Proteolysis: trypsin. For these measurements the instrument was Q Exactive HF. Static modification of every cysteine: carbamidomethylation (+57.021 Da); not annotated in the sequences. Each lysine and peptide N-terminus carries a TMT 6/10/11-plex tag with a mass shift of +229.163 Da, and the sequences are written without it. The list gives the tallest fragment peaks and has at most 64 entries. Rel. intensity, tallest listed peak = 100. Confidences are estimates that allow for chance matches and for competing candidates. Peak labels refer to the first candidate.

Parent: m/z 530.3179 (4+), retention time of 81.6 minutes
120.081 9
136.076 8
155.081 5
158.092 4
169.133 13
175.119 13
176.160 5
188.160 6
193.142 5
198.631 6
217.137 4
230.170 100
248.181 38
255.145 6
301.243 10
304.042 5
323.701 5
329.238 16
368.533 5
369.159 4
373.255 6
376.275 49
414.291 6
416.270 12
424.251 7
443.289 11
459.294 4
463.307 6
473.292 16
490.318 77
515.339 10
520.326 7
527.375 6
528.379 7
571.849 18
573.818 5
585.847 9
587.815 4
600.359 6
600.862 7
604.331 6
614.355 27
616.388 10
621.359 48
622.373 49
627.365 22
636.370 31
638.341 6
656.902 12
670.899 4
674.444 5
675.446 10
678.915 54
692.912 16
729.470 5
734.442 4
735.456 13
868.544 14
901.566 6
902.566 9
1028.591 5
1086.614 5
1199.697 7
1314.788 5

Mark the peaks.
y(1) +K = 376.275, y(2) +N = 490.318, y(3) +M = 621.359, y(4) +L = 734.442, b(1) +V = 329.238, b(2) +S = 416.270, b(3) +V = 515.339, b(4) +T = 616.388, b(5) +I = 729.470, b(6)(2+) +R = 443.289, b(8)(2+) +PG = 520.326, b(9)(2+) +M = 585.847, b(10)(2+) +T = 636.370, b(11)(2+) +L = 692.912, y(2)-NH3 = 473.292, y(3)-NH3 = 604.331, b(6)-NH3 = 868.544, b(10)-H2O(2+) = 627.365, a(1) = 301.243, internal PG = 155.081, tag ion = 230.170

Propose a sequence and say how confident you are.
VSVTIRPGMTLLMNK
ID confidence: 0.99

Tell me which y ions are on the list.
y1, y2, y3 and y4.

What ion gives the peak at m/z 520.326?
m/z 520.326 represents b(8)(2+), namely the first 8 residues (VSVTIRPG), charge 2+.

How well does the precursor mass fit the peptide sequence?
Calculated m/z 530.3190 implies an error of -2.1 ppm.

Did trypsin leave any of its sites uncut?
No, none.